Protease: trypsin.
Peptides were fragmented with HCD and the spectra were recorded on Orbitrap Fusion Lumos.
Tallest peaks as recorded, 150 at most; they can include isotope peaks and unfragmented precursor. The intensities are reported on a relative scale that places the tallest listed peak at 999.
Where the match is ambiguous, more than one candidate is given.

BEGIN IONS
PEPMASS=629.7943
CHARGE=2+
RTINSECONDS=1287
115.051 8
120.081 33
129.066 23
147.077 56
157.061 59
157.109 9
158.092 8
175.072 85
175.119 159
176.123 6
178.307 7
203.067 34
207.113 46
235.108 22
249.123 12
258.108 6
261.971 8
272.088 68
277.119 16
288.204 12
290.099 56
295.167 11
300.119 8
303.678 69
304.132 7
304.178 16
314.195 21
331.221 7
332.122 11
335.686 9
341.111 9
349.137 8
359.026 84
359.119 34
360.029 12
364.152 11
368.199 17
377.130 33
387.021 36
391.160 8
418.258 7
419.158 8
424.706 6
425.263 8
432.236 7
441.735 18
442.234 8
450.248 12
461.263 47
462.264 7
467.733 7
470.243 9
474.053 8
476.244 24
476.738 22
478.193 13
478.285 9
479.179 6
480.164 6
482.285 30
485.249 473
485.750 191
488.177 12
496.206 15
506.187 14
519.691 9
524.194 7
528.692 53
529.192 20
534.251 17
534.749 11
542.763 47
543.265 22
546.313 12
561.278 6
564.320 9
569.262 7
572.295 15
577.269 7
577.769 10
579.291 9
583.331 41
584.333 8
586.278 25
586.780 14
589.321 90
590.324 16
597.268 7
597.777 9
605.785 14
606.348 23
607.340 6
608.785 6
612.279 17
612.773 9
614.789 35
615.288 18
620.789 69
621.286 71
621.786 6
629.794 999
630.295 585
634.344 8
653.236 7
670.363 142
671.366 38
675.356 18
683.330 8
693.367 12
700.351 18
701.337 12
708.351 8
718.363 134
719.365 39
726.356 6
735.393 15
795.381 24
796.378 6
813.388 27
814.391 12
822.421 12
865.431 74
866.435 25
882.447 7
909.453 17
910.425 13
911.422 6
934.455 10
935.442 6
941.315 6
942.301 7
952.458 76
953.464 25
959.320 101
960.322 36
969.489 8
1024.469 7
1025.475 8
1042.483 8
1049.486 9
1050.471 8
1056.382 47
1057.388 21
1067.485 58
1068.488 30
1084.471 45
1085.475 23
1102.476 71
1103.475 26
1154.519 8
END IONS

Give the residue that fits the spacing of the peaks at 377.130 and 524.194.
The residue mass of phenylalanine (F) is 147.068, which matches the gap of 147.064.

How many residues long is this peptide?
10 amino acid residues.

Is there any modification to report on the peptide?
No, none.

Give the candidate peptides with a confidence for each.
* SSDSFEQFRR	99%

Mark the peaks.
mz,ion
120.081,imm F
147.077,a_2+
157.061,b_2-H2O+
157.109,y_1-H2O+
158.092,y_1-NH3+
175.072,b_2+
175.119,y_1+
176.123,y_1+ isotope
203.067,internal SD
207.113,internal SF-CO
235.108,internal SF
249.123,internal FE-CO
258.108,internal EQ
272.088,b_3-H2O+
277.119,internal FE
290.099,b_3+
304.178,internal FR
314.195,y_2-NH3+
331.221,y_2+
349.137,a_4+
359.119,b_4-H2O+
364.152,internal SFE
368.199,y_5++
377.130,b_4+
432.236,internal QFR
441.735,y_6++
442.234,y_6++ isotope
461.263,y_3-NH3+
462.264,y_3-NH3+ isotope
476.244,y_7-H2O++
476.738,y_7-NH3++
478.285,y_3+
479.179,internal DSFE
485.249,y_7++
485.750,y_7++ isotope
496.206,a_5+
506.187,b_5-H2O+
524.194,b_5+
534.251,y_8-NH3++
534.749,y_8-NH3++ isotope
542.763,y_8++
543.265,y_8++ isotope
561.278,internal EQFR
577.269,y_9-H2O++
577.769,y_9-NH3++
586.278,y_9++
586.780,y_9++ isotope
589.321,y_4-NH3+
590.324,y_4-NH3+ isotope
606.348,y_4+
620.789,precursor-H2O++
621.286,precursor-NH3++
621.786,precursor-NH3++ isotope
629.794,precursor++
630.295,precursor++ isotope
653.236,b_6+
718.363,y_5-NH3+
719.365,y_5-NH3+ isotope
735.393,y_5+
865.431,y_6-NH3+
866.435,y_6-NH3+ isotope
952.458,y_7-NH3+
953.464,y_7-NH3+ isotope
969.489,y_7+
1067.485,y_8-NH3+
1068.488,y_8-NH3+ isotope
1084.471,b_9+
1085.475,b_9+ isotope
1154.519,y_9-NH3+